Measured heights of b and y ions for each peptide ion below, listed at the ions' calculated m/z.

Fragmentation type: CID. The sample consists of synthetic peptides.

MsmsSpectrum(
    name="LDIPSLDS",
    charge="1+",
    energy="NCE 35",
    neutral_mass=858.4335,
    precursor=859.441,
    masses=[518.246, 754.398, 639.371, 631.330, 526.287, 746.357, 439.255],
    heights=[100, 26, 19, 14, 8, 2, 1],
    label=["y5", "b7", "b6", "y6", "b5", "y7", "b4"]
)

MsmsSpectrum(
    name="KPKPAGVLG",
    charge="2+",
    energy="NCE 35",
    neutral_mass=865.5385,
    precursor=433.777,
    masses=[396.261, 678.430, 738.451, 189.123, 226.155, 339.719, 641.398, 369.729, 513.303, 354.250, 416.250, 522.340, 579.361],
    heights=[100, 34, 20, 17, 10, 10, 6, 5, 5, 4, 3, 2, 2],
    label=["b8(2+)", "b7", "y8", "y2", "b2", "b7(2+)", "y7", "y8(2+)", "y6", "b3", "y5", "b5", "b6"]
)

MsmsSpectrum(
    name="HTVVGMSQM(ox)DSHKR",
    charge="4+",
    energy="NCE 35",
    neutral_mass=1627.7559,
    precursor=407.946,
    masses=[502.733, 494.272, 335.491, 459.217, 596.763, 338.182, 379.171, 437.251, 398.178, 264.156, 568.253, 625.313, 395.187, 356.676, 239.114, 219.129, 313.160, 247.640, 485.555, 175.119, 220.640, 431.201, 303.214, 306.480, 321.670, 527.305],
    heights=[100, 56, 34, 25, 25, 24, 24, 19, 18, 16, 14, 13, 12, 9, 6, 5, 5, 4, 4, 2, 2, 2, 1, 1, 1, 1],
    label=["y8(2+)", "b5", "y8(3+)", "y7(2+)", "y10(2+)", "b3", "y9(3+)", "b4", "y10(3+)", "y4(2+)", "y9(2+)", "b6", "y6(2+)", "b7(2+)", "b2", "b4(2+)", "b6(2+)", "b5(2+)", "b13(3+)", "y1", "y3(2+)", "y11(3+)", "y2", "y7(3+)", "y5(2+)", "y4"]
)

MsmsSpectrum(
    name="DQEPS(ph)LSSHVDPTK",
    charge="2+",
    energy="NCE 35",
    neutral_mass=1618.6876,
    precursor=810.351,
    masses=[752.838, 345.213, 1247.567, 575.761, 1275.489, 624.287, 373.135, 870.432, 1150.514, 783.400, 460.240, 696.367, 1160.462, 750.271, 244.093, 559.309, 983.516, 737.298, 688.808, 248.160, 1061.394, 392.203, 492.261, 637.187, 686.774, 435.719, 470.188, 531.200, 1376.609, 1473.589, 580.735, 837.303],
    heights=[100, 98, 82, 75, 67, 65, 51, 45, 41, 29, 26, 23, 21, 19, 18, 13, 11, 7, 6, 4, 4, 3, 3, 3, 3, 2, 2, 2, 2, 2, 1, 1],
    label=["y13(2+)", "y3", "y11", "y10(2+)", "b11", "y11(2+)", "b3", "y8", "y10", "y7", "y4", "y6", "b10", "b6", "b2", "y5", "y9", "b13(2+)", "y12(2+)", "y2", "b9", "y7(2+)", "y9(2+)", "b5", "b12(2+)", "y8(2+)", "b4", "b9(2+)", "y12", "b13", "b10(2+)", "b7"]
)

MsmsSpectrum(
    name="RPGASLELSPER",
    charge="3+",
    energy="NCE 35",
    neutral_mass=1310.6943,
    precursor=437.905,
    masses=[412.735, 456.251, 488.246, 401.214, 356.193, 469.252, 601.330, 711.378, 291.672, 301.169, 422.232, 582.336, 244.627, 201.111, 730.373, 365.690, 824.462, 175.119, 382.220, 569.299, 304.162, 911.495],
    heights=[100, 88, 76, 71, 64, 43, 36, 31, 24, 24, 21, 21, 19, 17, 10, 7, 7, 5, 5, 5, 2, 2],
    label=["b8(2+)", "b9(2+)", "y4", "y3", "b7(2+)", "b5", "y5", "b7", "b6(2+)", "y5(2+)", "y7(2+)", "b6", "y4(2+)", "y3(2+)", "y6", "y6(2+)", "b8", "y1", "b4", "b11(2+)", "y2", "b9"]
)

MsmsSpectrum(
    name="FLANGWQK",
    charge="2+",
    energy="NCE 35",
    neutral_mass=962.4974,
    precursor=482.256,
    masses=[703.352, 261.160, 632.315, 332.197, 518.272, 816.436, 817.399, 408.722, 446.240, 461.251],
    heights=[100, 27, 15, 5, 5, 4, 4, 2, 2, 2],
    label=["y6", "b2", "y5", "b3", "y4", "y7", "b7", "y7(2+)", "b4", "y3"]
)

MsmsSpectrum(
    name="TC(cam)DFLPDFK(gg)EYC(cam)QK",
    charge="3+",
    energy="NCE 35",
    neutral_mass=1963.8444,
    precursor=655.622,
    masses=[852.390, 664.801, 794.877, 558.761, 727.308, 637.265, 721.343, 619.779, 598.265, 262.086, 377.113, 435.202, 485.227, 524.181, 616.274, 932.406, 1328.594, 849.345, 969.446, 996.413, 1116.514, 275.171, 684.300, 909.877, 734.318, 765.832, 845.847],
    heights=[100, 53, 44, 34, 28, 27, 24, 20, 19, 16, 12, 10, 10, 8, 7, 7, 7, 6, 6, 3, 3, 2, 2, 2, 1, 1, 1],
    label=["y12(2+)", "y9(2+)", "y11(2+)", "y7(2+)", "y5", "b5", "y10(2+)", "b9(2+)", "y4", "b2", "b3", "y3", "y6(2+)", "b4", "y8(2+)", "y13(2+)", "y9", "b7", "y6", "b8", "y7", "y2", "b10(2+)", "b13(2+)", "b6", "b11(2+)", "b12(2+)"]
)

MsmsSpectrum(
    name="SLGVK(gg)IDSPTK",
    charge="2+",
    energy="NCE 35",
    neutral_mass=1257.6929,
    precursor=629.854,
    masses=[529.796, 902.494, 660.356, 432.245, 547.272, 451.751, 1058.584, 827.462, 501.285, 599.351, 712.435, 345.213, 258.145, 357.213, 586.338, 914.494, 201.123, 1001.563, 414.235, 1112.595, 248.160, 330.682],
    heights=[100, 63, 47, 38, 32, 26, 26, 22, 18, 15, 14, 12, 10, 9, 8, 8, 5, 4, 3, 3, 2, 1],
    label=["y9(2+)", "y7", "y6", "y4", "y5", "y7(2+)", "y9", "b7", "y8(2+)", "b5", "b6", "y3", "b3", "b4", "y10(2+)", "b8", "b2", "y8", "b7(2+)", "b10", "y2", "y6(2+)"]
)

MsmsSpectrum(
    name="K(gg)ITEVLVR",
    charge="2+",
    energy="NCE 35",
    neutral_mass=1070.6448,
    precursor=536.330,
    masses=[716.430, 356.229, 387.271, 615.382, 457.277, 486.340, 897.540, 274.187, 685.388, 798.472, 829.514, 175.119, 586.320],
    heights=[100, 23, 13, 12, 10, 10, 8, 7, 7, 5, 5, 4, 4],
    label=["y6", "b2", "y3", "y5", "b3", "y4", "b7", "y2", "b5", "b6", "y7", "y1", "b4"]
)

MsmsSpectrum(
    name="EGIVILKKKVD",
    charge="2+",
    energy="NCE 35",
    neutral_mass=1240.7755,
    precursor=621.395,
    masses=[554.876, 730.482, 556.874, 843.566, 505.342, 471.821, 489.303, 942.635, 512.308, 300.155, 881.582, 528.363, 399.224, 361.208, 1009.677, 441.295, 377.247, 233.113, 422.287, 753.487, 187.071, 625.392],
    heights=[100, 40, 38, 38, 35, 34, 23, 22, 18, 15, 15, 14, 12, 11, 11, 8, 6, 5, 5, 5, 3, 3],
    label=["b10(2+)", "y6", "y10(2+)", "y7", "b9(2+)", "y8(2+)", "y4", "y8", "b5", "b3", "b8", "y9(2+)", "b4", "y3", "b9", "b8(2+)", "b7(2+)", "y2", "y7(2+)", "b7", "b2", "b6"]
)

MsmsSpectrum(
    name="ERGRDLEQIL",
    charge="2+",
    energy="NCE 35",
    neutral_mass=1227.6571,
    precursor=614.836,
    masses=[550.315, 549.289, 502.287, 245.186, 428.717, 492.746, 499.274, 984.486, 1099.622, 443.753, 730.398, 886.499, 343.172, 373.245, 472.264, 615.371, 1097.570],
    heights=[100, 89, 16, 12, 7, 7, 7, 6, 4, 3, 3, 3, 2, 2, 2, 2, 2],
    label=["y9(2+)", "b9(2+)", "y4", "y2", "b7(2+)", "b8(2+)", "b4", "b8", "y9", "y7(2+)", "y6", "y7", "b3", "y3", "y8(2+)", "y5", "b9"]
)

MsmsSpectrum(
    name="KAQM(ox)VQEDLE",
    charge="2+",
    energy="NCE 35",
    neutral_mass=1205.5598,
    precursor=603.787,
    masses=[530.261, 1059.514, 946.430, 574.302, 702.360, 831.403, 505.214, 633.273, 473.719, 261.145, 376.171, 475.233, 732.341, 879.376, 328.198, 1078.472, 1007.435],
    heights=[100, 51, 34, 30, 29, 19, 18, 17, 13, 10, 8, 8, 6, 4, 3, 3, 2],
    label=["b9(2+)", "b9", "b8", "b5", "b6", "b7", "y4", "y5", "b8(2+)", "y2", "y3", "b4", "y6", "y7", "b3", "y9", "y8"]
)

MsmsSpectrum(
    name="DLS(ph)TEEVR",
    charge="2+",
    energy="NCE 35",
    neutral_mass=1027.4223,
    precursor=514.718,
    masses=[497.164, 800.319, 457.205, 175.119, 229.118, 274.187, 633.320, 403.230, 532.273, 396.117, 400.663, 755.250, 317.164, 626.207, 854.318],
    heights=[100, 88, 80, 50, 43, 19, 17, 16, 16, 9, 5, 5, 3, 3, 3],
    label=["b4", "y6", "y7(2+)", "y1", "b2", "y2", "y5", "y3", "y4", "b3", "y6(2+)", "b6", "y5(2+)", "b5", "b7"]
)